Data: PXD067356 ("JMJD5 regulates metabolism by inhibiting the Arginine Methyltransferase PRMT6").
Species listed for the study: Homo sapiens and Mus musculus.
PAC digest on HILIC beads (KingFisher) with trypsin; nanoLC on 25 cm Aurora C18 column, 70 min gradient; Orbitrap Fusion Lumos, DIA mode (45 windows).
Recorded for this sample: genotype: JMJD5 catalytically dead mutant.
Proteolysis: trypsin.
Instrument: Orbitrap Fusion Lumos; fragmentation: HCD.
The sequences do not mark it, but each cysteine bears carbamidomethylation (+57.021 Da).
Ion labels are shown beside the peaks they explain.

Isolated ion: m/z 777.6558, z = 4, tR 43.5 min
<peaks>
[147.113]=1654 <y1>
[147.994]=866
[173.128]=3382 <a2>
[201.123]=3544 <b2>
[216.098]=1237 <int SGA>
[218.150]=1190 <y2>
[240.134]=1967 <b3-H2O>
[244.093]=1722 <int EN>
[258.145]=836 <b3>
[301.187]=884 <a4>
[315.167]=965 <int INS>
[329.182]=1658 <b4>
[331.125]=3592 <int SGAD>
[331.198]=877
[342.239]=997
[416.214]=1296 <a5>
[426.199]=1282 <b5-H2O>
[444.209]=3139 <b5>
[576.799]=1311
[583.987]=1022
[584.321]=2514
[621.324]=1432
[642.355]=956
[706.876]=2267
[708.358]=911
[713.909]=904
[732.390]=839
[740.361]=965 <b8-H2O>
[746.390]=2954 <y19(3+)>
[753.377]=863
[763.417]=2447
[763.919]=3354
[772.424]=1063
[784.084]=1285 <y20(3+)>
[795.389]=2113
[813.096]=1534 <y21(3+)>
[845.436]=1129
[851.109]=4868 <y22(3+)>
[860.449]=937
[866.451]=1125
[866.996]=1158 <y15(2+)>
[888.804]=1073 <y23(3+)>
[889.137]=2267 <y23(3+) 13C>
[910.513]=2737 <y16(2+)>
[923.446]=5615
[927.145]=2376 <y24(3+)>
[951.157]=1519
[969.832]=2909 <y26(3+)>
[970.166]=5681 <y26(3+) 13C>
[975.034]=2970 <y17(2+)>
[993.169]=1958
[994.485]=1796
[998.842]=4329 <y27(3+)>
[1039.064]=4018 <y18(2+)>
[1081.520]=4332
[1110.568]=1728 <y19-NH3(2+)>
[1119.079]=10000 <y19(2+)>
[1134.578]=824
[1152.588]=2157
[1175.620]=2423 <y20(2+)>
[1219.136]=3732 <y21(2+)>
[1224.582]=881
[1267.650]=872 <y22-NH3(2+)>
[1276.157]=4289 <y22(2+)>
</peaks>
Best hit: ISGADINSICQESGMLAVRENRYIVLAK 0.99
Error: +1.2 ppm
Explained intensity: 66%
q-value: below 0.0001
Residues the ladder does not order: G14-L26